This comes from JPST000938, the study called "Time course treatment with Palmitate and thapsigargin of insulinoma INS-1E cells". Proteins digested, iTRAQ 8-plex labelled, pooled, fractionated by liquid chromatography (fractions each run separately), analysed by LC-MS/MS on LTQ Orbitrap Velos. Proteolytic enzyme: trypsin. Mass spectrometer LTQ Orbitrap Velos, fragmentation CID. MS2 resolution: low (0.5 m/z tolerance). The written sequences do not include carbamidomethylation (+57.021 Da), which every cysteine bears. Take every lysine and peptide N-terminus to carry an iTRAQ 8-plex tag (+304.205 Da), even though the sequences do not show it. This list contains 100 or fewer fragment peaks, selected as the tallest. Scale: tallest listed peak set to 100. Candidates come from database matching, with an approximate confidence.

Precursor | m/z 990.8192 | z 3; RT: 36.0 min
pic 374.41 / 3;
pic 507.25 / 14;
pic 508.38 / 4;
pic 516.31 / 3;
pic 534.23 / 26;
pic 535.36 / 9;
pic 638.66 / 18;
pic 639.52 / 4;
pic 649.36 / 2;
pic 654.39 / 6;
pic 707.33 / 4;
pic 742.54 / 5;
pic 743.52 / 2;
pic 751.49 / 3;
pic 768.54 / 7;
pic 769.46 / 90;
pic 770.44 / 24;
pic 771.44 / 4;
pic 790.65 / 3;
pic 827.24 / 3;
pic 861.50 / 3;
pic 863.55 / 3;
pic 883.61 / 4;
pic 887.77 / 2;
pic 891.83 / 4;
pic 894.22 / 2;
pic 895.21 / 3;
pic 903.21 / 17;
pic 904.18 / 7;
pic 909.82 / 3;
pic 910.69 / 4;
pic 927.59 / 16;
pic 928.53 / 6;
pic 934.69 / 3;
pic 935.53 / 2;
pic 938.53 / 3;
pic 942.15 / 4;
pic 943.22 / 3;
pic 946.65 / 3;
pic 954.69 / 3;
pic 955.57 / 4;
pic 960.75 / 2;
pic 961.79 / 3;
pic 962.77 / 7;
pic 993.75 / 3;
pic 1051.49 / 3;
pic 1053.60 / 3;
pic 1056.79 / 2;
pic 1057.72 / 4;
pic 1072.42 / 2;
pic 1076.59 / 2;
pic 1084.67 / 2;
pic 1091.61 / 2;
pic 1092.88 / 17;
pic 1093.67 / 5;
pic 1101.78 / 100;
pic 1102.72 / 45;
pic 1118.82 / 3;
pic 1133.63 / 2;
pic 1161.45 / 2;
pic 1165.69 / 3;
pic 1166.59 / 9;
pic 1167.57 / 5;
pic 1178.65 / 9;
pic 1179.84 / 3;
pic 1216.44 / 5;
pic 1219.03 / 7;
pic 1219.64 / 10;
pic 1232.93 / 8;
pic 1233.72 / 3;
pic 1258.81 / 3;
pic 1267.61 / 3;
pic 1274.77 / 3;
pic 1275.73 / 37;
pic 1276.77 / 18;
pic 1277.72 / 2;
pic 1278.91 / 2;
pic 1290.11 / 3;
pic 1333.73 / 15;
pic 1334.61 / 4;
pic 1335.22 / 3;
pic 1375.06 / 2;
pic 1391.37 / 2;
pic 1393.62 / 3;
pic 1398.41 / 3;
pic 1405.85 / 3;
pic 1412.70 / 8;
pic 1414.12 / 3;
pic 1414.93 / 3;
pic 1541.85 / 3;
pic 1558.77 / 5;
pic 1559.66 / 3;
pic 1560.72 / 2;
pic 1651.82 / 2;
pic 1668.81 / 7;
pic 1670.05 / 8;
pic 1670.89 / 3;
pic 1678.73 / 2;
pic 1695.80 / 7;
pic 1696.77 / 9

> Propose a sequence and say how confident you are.
SDFDPGQDTYQHPPKDSSGQR
Match confidence: 99%
Next best: n/a

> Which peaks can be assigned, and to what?
507.25 = b2 | 508.38 = b2+i | 534.23 = y5 | 535.36 = y5+i | 638.66 = y9(2+) | 649.36 = y6 | 654.39 = b3 | 769.46 = b4 | 770.44 = b4+i | 903.21 = y13(2+) | 1051.49 = b7 | 1092.88 = y17-H2O(2+) or y17-NH3(2+) | 1101.78 = y17(2+) | 1166.59 = b8 | 1167.57 = b8+i | 1178.65 = y8 | 1179.84 = y8+i | 1267.61 = b9 | 1275.73 = y9 | 1276.77 = y9+i | 1290.11 = y20(2+) | 1412.70 = y10 | 1558.77 = b11 | 1559.66 = b11+i | 1695.80 = b12